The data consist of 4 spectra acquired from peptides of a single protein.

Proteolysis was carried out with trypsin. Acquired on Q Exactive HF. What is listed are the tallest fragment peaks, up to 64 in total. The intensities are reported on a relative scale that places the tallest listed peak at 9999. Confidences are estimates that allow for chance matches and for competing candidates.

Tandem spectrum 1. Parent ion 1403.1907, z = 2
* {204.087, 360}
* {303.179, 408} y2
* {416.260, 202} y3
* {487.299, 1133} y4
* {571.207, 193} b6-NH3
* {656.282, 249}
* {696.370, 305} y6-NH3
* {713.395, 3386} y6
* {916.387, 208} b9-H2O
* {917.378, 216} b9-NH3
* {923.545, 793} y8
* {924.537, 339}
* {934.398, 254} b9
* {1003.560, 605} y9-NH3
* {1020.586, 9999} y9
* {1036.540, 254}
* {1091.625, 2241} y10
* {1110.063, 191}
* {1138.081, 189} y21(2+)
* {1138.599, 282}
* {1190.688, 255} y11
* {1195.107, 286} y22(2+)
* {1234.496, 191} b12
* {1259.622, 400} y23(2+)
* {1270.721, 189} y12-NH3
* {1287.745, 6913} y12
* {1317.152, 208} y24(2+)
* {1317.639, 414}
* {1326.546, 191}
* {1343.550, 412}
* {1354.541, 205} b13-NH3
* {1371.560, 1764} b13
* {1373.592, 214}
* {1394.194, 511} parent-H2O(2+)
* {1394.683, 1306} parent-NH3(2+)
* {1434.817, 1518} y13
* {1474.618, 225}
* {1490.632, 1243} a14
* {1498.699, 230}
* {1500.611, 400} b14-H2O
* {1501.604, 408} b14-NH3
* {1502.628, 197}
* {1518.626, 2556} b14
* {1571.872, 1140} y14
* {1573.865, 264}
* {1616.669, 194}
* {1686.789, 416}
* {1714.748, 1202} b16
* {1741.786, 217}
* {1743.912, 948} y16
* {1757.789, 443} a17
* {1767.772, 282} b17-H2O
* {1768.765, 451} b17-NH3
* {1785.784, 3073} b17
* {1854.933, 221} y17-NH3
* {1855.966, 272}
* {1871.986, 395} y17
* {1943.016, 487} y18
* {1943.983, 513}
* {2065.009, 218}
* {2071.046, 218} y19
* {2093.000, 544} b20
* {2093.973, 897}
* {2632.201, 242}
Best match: TADENGFQAQGDHFPVAPPIPEAIQR
Chance of being right: 0.99
Competing matches: none

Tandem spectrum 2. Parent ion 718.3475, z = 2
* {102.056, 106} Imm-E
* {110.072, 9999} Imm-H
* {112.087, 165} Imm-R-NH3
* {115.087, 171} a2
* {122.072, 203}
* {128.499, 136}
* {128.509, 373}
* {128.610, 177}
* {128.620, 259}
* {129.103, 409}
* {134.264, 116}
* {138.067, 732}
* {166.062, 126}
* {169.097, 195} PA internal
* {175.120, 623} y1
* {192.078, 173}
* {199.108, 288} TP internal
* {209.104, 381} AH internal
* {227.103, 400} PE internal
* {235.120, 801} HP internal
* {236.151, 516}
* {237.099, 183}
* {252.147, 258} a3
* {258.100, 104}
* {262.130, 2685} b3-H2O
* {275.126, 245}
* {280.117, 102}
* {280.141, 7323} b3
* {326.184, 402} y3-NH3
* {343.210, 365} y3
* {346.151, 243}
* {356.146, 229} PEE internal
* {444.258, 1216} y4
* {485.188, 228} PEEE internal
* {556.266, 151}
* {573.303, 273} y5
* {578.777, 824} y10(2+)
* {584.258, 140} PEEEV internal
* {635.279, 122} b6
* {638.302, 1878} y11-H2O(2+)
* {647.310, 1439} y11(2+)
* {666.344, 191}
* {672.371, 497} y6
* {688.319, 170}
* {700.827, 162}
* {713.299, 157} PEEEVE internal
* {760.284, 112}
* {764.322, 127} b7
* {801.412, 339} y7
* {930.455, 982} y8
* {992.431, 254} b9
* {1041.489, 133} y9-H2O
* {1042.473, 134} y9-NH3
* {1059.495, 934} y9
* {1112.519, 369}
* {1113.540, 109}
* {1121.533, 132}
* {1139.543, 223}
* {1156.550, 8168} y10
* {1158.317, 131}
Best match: AAHPEEEVETPAR
Chance of being right: 0.99
Competing matches: none

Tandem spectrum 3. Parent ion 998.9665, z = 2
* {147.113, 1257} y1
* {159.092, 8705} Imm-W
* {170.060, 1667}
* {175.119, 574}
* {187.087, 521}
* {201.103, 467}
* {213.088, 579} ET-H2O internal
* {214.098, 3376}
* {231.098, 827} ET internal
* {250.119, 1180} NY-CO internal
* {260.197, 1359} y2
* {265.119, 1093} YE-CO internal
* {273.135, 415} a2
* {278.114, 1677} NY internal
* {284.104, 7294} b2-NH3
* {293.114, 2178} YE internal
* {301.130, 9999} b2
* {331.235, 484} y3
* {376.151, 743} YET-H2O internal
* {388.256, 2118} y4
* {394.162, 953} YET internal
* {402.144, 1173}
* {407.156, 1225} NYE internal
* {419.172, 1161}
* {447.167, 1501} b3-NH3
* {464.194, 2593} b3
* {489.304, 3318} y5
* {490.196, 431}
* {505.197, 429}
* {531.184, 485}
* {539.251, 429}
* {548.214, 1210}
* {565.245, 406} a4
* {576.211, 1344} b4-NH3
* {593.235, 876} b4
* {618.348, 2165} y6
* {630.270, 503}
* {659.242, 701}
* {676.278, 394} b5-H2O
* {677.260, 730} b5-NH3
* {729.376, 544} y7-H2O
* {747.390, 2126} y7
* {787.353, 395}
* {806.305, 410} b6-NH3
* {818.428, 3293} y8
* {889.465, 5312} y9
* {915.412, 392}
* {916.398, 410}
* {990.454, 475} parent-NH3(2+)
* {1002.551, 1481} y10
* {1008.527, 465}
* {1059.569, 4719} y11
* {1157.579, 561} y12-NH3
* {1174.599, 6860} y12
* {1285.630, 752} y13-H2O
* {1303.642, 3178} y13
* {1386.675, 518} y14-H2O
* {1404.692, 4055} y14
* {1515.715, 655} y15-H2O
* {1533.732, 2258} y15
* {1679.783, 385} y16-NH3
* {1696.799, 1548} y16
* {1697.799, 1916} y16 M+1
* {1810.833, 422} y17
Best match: WNYETEN(+0.98)GIAAEETGALK
Chance of being right: 0.99
Competing matches: none

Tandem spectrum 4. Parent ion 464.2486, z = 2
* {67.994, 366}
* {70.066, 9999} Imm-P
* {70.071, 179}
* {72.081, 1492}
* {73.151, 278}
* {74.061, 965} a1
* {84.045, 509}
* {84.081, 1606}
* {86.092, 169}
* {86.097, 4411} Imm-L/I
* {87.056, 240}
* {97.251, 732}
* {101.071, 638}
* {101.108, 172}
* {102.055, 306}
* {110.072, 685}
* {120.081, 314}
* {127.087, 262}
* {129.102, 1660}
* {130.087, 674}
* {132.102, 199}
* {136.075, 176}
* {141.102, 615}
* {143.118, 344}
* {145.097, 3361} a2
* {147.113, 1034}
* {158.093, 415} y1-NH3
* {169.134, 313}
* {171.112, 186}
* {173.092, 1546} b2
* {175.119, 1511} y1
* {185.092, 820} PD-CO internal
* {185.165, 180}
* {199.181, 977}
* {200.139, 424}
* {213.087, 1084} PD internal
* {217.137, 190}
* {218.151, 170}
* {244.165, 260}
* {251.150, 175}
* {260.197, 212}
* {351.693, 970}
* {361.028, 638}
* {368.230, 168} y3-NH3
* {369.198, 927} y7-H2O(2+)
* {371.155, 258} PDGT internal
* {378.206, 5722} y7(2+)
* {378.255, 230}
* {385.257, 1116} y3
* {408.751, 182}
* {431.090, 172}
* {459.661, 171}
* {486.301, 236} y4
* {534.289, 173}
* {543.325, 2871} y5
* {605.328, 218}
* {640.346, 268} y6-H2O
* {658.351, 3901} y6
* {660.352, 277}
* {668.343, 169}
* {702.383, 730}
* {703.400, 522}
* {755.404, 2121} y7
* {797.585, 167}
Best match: TAPDGTPIR
Chance of being right: 0.99
Competing matches: none

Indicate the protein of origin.
Endocuticle structural glycoprotein Abd-1 (Abd-1, A0A222NTA5, Locusta migratoria).

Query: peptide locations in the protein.
WNYETENGIAAEETGALK (101-118), TAPDGTPIR (136-144), TADENGFQAQGDHFPVAPPIPEAIQR (148-173), AAHPEEEVETPAR (179-191).

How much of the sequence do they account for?
The coverage comes to 66 of 193 residues, or 34%.